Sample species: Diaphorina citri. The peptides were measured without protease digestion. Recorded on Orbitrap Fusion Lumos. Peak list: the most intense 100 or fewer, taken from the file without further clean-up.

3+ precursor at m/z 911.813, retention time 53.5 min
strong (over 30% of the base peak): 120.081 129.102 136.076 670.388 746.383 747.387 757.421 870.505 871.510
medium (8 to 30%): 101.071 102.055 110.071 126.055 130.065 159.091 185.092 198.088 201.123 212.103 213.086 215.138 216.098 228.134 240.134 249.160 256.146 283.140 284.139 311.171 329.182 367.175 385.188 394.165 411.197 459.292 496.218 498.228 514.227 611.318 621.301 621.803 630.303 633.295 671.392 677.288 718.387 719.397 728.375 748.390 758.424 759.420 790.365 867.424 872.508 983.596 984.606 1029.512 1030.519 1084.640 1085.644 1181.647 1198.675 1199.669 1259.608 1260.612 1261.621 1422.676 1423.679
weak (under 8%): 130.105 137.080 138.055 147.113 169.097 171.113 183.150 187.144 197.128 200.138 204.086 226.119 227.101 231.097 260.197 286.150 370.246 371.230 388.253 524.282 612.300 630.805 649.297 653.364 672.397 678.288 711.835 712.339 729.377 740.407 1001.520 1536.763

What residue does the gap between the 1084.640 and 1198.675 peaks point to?
Gap of 114.035 observed, consistent with residue mass 114.043 for asparagine (N).

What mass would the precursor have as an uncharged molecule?
Computed: 2732.417 Da. Method: (m/z − 1.00728) × 3.

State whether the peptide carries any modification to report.
Negative.

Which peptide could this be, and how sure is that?
ERYPSIPWTEYINTILSPNAQLK
Confidence: very strong

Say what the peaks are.
101.071 imm Q; 102.055 a1; 129.102 y1-H2O; 130.105 y1-H2O M+1; 136.076 imm Y; 137.080 imm Y M+1; 147.113 y1; 159.091 imm W; 185.092 internal PS; 187.144 internal TI-CO; 197.128 internal TI-H2O; 198.088 internal NT-H2O; 200.138 internal IN-CO; 201.123 internal SI; 212.103 internal PN; 213.086 internal TE-H2O; 215.138 internal TI; 216.098 internal NT; 228.134 internal IN; 231.097 internal TE; 256.146 internal PW-CO; 260.197 y2; 283.140 internal PNA; 284.139 internal PW; 286.150 b2; 311.171 internal INT-H2O; 329.182 internal INT; 367.175 internal PWT-H2O; 370.246 y3-H2O; 371.230 y3-NH3; 385.188 internal PWT; 388.253 y3; 411.197 internal PNAQ; 459.292 y4; 514.227 internal PWTE; 524.282 internal PNAQL; 621.301 b10-H2O^2; 621.803 b10-H2O^2 M+1; 630.303 b10^2; 630.805 b10^2 M+1; 633.295 b5; 653.364 y6-NH3; 670.388 y6; 671.392 y6 M+1; 672.397 y6 M+2; 677.288 internal PWTEY; 678.288 internal PWTEY M+1; 711.835 b11^2; 712.339 b11^2 M+1; 718.387 a6; 719.397 a6 M+1; 728.375 b6-H2O; 729.377 b6-H2O M+1; 746.383 b6; 747.387 b6 M+1; 748.390 b6 M+2; 757.421 y7; 758.424 y7 M+1; 759.420 y7 M+2; 867.424 b14-NH3^2; 870.505 y8; 871.510 y8 M+1; 872.508 y8 M+2; 983.596 y9; 984.606 y9 M+1; 1001.520 a8; 1029.512 b8; 1030.519 b8 M+1; 1084.640 y10; 1085.644 y10 M+1; 1181.647 y11-NH3; 1198.675 y11; 1199.669 y11 M+1; 1259.608 b10; 1260.612 b10 M+1; 1261.621 b10 M+2; 1422.676 b11; 1423.679 b11 M+1

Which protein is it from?
Neprilysin-2-like (LOC103520151, A0A3Q0JFC5), residues 344 to 366 (other genes whose proteins hold it: 4).

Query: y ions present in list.
y1, y2, y3, y4, y6, y7, y8, y9, y10 and y11.

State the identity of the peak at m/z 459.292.
The ion at m/z 459.292 is y4, corresponding to the last 4 residues (AQLK), charge 1+.